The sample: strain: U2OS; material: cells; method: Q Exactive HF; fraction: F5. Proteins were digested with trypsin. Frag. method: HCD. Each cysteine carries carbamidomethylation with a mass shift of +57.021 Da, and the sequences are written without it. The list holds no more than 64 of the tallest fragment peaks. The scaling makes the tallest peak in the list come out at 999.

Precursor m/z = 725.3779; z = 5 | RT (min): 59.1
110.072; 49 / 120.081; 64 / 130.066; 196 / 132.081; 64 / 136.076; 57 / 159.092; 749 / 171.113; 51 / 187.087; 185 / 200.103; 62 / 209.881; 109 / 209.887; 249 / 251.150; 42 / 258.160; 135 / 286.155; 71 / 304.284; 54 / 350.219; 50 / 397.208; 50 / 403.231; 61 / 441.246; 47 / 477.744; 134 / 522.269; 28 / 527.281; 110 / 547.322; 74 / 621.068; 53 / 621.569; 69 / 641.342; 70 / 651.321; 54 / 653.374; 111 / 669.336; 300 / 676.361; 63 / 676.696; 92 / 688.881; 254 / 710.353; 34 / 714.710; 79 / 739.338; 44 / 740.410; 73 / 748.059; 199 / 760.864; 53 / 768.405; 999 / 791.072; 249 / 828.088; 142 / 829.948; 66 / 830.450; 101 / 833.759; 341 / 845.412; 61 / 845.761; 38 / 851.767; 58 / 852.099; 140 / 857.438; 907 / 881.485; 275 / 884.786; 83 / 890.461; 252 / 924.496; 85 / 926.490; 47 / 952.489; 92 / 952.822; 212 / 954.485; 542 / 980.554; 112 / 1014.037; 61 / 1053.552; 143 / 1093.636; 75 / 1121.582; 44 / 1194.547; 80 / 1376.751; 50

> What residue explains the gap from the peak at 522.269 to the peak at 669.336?
The gap equals 147.067 and corresponds to phenylalanine (F), which has a residue mass of 147.068.

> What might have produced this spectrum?
LHVGDFVWVAQETNPRDPANPGELVLDHIVER
Estimated confidence: 99%
Lower-ranked matches: nothing close

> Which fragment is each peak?
768.405 = b7, 857.438 = y23^3, 159.092 = immonium W, 954.485 = b8, 833.759 = y22^3, 669.336 = b6, 881.485 = y7, 688.881 = y12^2, 890.461 = y24^3, 791.072 = y21^3, 952.822 = b26^3 M+1, 748.059 = y20^3, 1053.552 = b9, 258.160 = int VW-CO, 477.744 = b8^2, 980.554 = y8, 653.374 = y5, 527.281 = b9^2, 830.450 = y15^2 M+1, 952.489 = b26^3, 676.696 = y18^3 M+1, 1093.636 = y9, 547.322 = y9^2, 740.410 = a7, 286.155 = int VW, 641.342 = a6, 829.948 = y15^2, 120.081 = immonium F, 676.361 = y18^3, 200.103 = int AQ, 403.231 = y3, 1014.037 = y18^2, 651.321 = b6-H2O, 171.113 = int VA, 397.208 = int PGEL, 350.219 = b3, 1376.751 = y12, 110.072 = immonium H, 926.490 = a8, 441.246 = y7^2, 1121.582 = y20^2, 251.150 = b2, 522.269 = b5